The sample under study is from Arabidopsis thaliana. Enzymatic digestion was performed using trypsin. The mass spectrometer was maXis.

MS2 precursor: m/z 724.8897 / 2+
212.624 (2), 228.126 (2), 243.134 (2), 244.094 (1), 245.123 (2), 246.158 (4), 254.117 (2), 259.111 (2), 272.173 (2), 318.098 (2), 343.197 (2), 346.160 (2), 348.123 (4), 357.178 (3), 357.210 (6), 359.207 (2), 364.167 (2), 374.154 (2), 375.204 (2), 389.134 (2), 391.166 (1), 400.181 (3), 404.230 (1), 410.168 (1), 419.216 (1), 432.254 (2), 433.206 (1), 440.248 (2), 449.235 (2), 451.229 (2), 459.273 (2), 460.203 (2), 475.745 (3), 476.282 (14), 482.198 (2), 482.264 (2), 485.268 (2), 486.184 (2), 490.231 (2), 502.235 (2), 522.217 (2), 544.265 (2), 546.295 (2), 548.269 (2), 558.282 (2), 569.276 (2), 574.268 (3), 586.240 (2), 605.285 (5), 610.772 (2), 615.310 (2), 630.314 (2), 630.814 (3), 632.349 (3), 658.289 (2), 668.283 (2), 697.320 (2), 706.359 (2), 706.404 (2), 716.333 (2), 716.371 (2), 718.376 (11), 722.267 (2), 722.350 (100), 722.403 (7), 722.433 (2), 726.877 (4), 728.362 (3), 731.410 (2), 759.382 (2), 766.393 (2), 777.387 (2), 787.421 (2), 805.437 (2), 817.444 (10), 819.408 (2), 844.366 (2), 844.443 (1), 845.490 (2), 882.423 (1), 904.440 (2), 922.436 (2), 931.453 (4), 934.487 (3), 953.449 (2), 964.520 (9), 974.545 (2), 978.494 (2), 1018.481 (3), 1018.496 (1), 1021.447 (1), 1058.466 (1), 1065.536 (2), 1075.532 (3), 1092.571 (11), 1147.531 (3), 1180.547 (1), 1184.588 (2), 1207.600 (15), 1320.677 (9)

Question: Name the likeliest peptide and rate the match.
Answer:
  KLDQFVLETEAR	confident, 99%

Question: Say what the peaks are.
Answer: 246.158 = y2 +AR, 375.204 = y3 +E, 605.285 = y5 +ET, 718.376 = y6 +L, 817.444 = y7 +V, 964.520 = y8 +F, 1092.571 = y9 +Q, 1207.600 = y10 +D, 1320.677 = y11 +L, 357.210 = b3 +KLD, 485.268 = b4 +Q, 632.349 = b5 +F, 731.410 = b6 +V, 1075.532 = y9-NH3, 615.310 = b5-NH3, 716.371 = precursor-NH3^2, 357.178 = internal LDQ, 490.231 = internal DQFV

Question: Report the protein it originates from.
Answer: Kinesin-like protein KIN-14A (KIN14A, Q9LX99), residues 110 to 121; it is shared, with other genes numbering 4.

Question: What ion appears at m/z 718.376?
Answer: The signal at m/z 718.376 is annotated y6: the last 6 residues (LETEAR), charge 1+.

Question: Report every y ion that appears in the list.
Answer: y2, y3, y5, y6, y7, y8, y9, y10 and y11.

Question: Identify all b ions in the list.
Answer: b3, b4, b5 and b6.